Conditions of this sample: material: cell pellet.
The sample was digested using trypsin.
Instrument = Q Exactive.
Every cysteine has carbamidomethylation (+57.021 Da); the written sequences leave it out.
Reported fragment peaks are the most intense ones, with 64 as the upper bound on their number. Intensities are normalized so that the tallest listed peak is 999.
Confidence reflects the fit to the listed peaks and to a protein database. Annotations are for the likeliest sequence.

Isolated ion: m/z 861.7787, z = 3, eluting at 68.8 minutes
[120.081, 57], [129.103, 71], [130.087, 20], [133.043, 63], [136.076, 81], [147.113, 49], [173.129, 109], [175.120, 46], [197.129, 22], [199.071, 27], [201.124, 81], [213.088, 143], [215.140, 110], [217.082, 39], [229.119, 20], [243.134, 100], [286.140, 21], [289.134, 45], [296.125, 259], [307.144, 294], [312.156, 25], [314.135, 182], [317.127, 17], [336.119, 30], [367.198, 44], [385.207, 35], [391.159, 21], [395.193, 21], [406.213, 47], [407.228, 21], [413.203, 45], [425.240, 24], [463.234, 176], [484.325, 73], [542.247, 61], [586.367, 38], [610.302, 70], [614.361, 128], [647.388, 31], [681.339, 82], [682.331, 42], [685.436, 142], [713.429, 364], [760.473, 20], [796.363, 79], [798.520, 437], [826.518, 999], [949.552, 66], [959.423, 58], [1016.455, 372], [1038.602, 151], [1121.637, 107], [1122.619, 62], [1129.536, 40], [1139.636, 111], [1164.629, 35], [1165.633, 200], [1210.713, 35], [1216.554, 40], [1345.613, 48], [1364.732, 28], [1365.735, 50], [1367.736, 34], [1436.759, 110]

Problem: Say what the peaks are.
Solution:
147.113  y1 +K
307.144  y2 +C
406.213  y3 +V
463.234  y4 +G
610.302  y5 +F
681.339  y6 +A
796.363  y7 +D
959.423  y8 +Y
1016.455  y9 +G
1129.536  y10 +I
1216.554  y11 +S
1345.613  y12 +E
614.361  b6
713.429  b7 +V
826.518  b8 +I
1038.602  b10 +PD
1139.636  b11 +T
1367.736  b13 +VE
129.103  y1-H2O
130.087  y1-NH3
289.134  y2-H2O
1121.637  b11-H2O
1122.619  b11-NH3
1436.759  b14-H2O
586.367  a6
685.436  a7
798.520  a8
173.129  int. TV-CO
197.129  int. LT-H2O
199.071  int. DT-H2O
201.124  int. TV
213.088  int. PD
215.140  int. LT
217.082  int. DT
229.119  int. VE
296.125  int. PDT-H2O
314.135  int. PDT
317.127  int. GVC
336.119  int. GYD
391.159  int. DAFG
413.203  int. PDTV
425.240  int. VIPD
542.247  int. PDTVE
120.081  immonium F
133.043  immonium C(cam)
136.076  immonium Y

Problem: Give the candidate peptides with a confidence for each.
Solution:
1. RGLTSVVIPDTVESIGYDAFGVCK | almost certain, 99%